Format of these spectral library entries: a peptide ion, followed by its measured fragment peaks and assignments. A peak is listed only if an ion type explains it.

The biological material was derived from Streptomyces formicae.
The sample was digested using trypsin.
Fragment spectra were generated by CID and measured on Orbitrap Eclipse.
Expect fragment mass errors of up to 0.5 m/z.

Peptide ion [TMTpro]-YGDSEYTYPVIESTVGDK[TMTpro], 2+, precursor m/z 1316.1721
451.3	40 "y1"
452.3	14 "y1 M+1"
623.4	47 "y3"
624.5	16 "y3 M+1"
640.3	41 "b3"
722.5	10 "y4"
823.6	14 "y5"
856.3	27 "b5"
910.5	39 "y6"
1019.5	28 "b6"
1039.5	37 "y7"
1040.6	28 "y7 M+1"
1102.5	18 "b7-H2O"
1103.5	22 "b7-NH3"
1104.4	14 "b7-NH3 M+1"
1120.5	42 "b7"
1152.6	39 "y8"
1255.5	10 "a8"
1265.6	41 "b8-H2O"
1283.6	75 "b8"
1348.8	100 "y10"
1479.7	15 "b10"
1511.8	20 "y11"
1991.9	15 "y15"
Probability correct: 0.99

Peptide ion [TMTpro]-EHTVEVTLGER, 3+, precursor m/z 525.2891
336.6	9 "b3²⁺"
361.2	6 "y3"
519.6	100 "p-H2O³⁺"
571.3	5 "b2"
575.4	8 "y5"
576.4	3 "y5 M+1"
674.3	4 "y6"
803.5	10 "y7"
902.5	3 "y8"
Probability correct: 0.99

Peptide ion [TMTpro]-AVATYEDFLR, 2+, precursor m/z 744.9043
376.2	26 "b1"
435.3	62 "y3"
475.3	17 "b2"
546.3	21 "b3"
550.3	29 "y4"
557.4	11 "y9²⁺"
735.9	43 "p-H2O²⁺"
842.3	20 "y6"
939.5	30 "b6"
943.3	10 "y7"
1014.5	29 "y8"
1054.5	100 "b7"
1113.5	41 "y9"
1114.5	14 "y9 M+1"
1201.6	12 "b8"
Probability correct: 0.99

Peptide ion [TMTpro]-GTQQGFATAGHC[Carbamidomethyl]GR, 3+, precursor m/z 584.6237
329.1	13 "y6²⁺"
379.7	49 "y7²⁺"
388.7	87 "b5²⁺"
392.2	36 "y3"
415.2	26 "y8²⁺"
445.3	15 "b2-H2O"
462.4	95 "b6²⁺"
463.3	12 "b2"
488.9	48 "y9²⁺ or b7-H2O²⁺"
497.8	31 "b7²⁺"
517.3	23 "y10²⁺"
529.2	31 "y4"
539.3	39 "b8-H2O²⁺"
548.4	35 "b8²⁺"
573.4	31 "b3-H2O"
591.4	36 "b3"
657.3	58 "y6"
658.3	21 "y6 M+1"
681.0	29 "b11²⁺"
719.4	33 "b4"
758.4	100 "y7"
759.3	38 "y7 M+1"
776.5	95 "b5"
777.4	24 "b5 M+1"
789.3	13 "b13²⁺"
811.3	13 "y8-H2O"
829.4	77 "y8"
830.4	22 "y8 M+1"
923.5	21 "b6"
976.5	15 "y9"
994.5	20 "b7"
1033.5	17 "y10"
Probability correct: 0.99